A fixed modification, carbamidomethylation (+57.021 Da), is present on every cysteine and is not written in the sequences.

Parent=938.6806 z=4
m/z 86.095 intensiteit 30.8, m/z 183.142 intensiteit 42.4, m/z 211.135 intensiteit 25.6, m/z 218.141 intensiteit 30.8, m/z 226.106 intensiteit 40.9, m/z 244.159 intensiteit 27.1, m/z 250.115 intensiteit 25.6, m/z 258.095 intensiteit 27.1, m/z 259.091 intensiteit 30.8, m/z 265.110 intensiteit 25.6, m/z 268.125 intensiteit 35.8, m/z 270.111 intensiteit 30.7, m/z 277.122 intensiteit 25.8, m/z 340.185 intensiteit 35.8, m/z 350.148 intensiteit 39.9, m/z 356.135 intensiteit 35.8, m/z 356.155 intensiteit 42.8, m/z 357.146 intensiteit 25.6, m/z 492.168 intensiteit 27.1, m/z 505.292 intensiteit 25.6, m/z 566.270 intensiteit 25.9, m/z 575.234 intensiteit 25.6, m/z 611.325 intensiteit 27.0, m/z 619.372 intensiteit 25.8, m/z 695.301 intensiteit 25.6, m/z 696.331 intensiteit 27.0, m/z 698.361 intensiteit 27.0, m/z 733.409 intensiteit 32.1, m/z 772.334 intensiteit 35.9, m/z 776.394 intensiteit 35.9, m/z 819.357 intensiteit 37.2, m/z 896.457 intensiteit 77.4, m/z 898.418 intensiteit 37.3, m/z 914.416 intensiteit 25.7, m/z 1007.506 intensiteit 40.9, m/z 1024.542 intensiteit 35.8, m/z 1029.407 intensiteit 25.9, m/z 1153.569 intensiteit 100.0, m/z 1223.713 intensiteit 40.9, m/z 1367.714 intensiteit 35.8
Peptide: WYTSYACPEEPLECVVTDPSTLEQYDLSSLAK
Conf.: highly likely
Other possibilities: -
Modifications: only the fixed ones
Theoretical neutral mass: 3750.6957 Da
Error: -0.6 ppm
Matched intensity: 40%
Cleavages seen: 10 of 31
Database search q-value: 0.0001
Source protein: Cation-independent mannose-6-phosphate receptor (IGF2R, P11717)
Position in protein: 754-785
Observed mass: 3750.693 Da
Order not shown by the fragments: W1-Y2, T3-A6, C7-P8, E9-D18, P19-S20, T21-L22, D26-L27, S28-K32
Peaks accounted for:
86.10,immonium L/I
340.19,internal EPL
350.15,b2
505.29,y5
733.41,y7
772.33,b6
776.39,y14(2+)
896.46,y8
1007.51,y9-NH3
1024.54,y9
1029.41,b8
1153.57,y10
1367.71,y12

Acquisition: Sample source (organism): Homo sapiens. Experimental condition: strain: induced pluripotent stem cell line 606A1, passage 46; material: cell lysate. Proteins were digested with trypsin. Instrument: TripleTOF 5600.